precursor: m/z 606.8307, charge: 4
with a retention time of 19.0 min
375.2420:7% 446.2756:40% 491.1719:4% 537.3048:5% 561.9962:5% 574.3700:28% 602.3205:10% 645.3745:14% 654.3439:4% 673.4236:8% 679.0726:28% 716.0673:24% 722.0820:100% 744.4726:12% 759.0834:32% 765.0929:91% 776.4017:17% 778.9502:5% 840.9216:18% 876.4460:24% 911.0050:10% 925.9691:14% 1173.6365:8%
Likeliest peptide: MEETLHKRIIGQDEAVKAISR, probability 99%
Elemental formula: C103H178N32O33S
Calculated monoisotopic mass: 2423.2955 Da
Share of listed intensity explained: 84%
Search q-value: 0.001
Protein's organism: Arabidopsis thaliana
Neutral mass: 2423.294 Da
Order not fixed by the main ion series: L5-H6, K7-I10, G11-D13, I19-R21
Identified fragments:
375.2420:7%(y3) 446.2756:40%(y4) 491.1719:4%(b4) 537.3048:5%(?) 561.9962:5%(y15^3) 574.3700:28%(y5) 602.3205:10%(prec-18^4) 645.3745:14%(y17^3) 654.3439:4%(?) 673.4236:8%(y6) 679.0726:28%(y18^3) 716.0673:24%(?) 722.0820:100%(y19^3) 744.4726:12%(y7) 759.0834:32%(?) 765.0929:91%(y20^3) 776.4017:17%(b13^2) 778.9502:5%(?) 840.9216:18%(b14^2) 876.4460:24%(b15^2) 911.0050:10%(?) 925.9691:14%(b16^2) 1173.6365:8%(y11)

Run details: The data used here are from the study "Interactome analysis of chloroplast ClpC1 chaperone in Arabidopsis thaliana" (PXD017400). The sample analysed here came from Arabidopsis thaliana. The sample: material: rosette leaf, StrepTactin affinity eluate. Digestion protease: trypsin. Instrument for these spectra: Q Exactive.